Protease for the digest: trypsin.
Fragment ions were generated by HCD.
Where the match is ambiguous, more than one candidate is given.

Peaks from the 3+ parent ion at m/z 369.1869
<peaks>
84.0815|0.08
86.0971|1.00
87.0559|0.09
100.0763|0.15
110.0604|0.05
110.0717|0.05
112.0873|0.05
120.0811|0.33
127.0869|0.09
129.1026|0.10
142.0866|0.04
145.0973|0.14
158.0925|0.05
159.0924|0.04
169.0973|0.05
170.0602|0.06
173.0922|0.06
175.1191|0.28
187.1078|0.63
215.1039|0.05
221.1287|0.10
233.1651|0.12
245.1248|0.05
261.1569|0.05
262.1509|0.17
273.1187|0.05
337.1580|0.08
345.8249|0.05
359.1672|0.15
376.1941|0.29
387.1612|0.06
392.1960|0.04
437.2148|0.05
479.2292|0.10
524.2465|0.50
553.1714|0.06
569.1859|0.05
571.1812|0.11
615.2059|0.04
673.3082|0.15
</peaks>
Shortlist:
#1 ATFIGHSMGGK 0.99
Mods: none; Molecular formula: C48H76N14O14S; Calculated mass: 1104.5386 Da; Explained intensity: 50%; Cleavages seen: 5 of 10; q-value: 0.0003; Neutral mass: 1104.539 Da; Order not shown by the fragments: A1-T2, F3-I4, G5-H6, G9-K11
Interpreted peaks: immonium K-NH3 at 84.0815; immonium L/I at 86.0971; immonium H at 110.0717; immonium F at 120.0811; y1-H2O at 129.1026; a2 at 145.0973; b2 at 173.0922; y2-NH3 at 187.1078; y3 at 261.1569; y7++ at 337.1580; y4 at 392.1960; y5 at 479.2292; y7 at 673.3082